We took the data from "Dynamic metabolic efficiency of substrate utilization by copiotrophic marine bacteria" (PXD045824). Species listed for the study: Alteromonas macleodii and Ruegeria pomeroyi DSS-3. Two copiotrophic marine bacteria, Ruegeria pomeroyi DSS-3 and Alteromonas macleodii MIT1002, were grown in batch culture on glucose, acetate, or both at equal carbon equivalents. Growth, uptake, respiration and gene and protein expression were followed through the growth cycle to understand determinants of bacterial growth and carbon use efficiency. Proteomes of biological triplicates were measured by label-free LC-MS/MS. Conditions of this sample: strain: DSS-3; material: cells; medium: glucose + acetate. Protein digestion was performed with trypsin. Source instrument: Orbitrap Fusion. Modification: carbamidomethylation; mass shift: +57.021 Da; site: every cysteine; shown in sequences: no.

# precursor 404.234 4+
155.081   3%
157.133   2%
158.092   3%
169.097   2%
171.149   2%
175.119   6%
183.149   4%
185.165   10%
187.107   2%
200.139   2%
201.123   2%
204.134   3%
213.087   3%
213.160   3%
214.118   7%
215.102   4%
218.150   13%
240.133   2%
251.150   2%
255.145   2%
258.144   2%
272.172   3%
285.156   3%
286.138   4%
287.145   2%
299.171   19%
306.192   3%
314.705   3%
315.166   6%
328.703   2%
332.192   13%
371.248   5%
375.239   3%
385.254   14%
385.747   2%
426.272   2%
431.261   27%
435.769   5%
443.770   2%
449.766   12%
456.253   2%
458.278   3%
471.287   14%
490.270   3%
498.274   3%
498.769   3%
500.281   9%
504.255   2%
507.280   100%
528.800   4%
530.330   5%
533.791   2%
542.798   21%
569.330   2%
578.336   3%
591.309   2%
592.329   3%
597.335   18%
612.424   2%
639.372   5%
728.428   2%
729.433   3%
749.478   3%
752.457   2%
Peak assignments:
507.280 b8^2
431.261 y4
542.798 b9^2
332.192 y3
218.150 y2
449.766 b7^2
185.165 int VL-28
214.118 int VN
315.166 y3-17
530.330 y5
639.372 b5-17
286.138 int DAV
498.274 b8-18^2
498.769 b8-17^2
213.160 int VL
592.329 b10^2
285.156 int VNA
752.457 b6-17
328.703 b5^2
533.791 b9-18^2
200.139 y2-18
201.123 y2-17
Peptide candidates:
1) FRRPVLEDAVVNAK (99%)
Modifications: none | Elemental formula: C72H120N22O20 | Backbone bonds with an ion: 7 of 13 | Source protein: Probable branched-chain-amino-acid aminotransferase (SPO0388, Q5LXH5) | Residues: 140-153 | Taxon: Ruegeria pomeroyi | Stretches of unproven order: F1-V5, L6-E7, A13-K14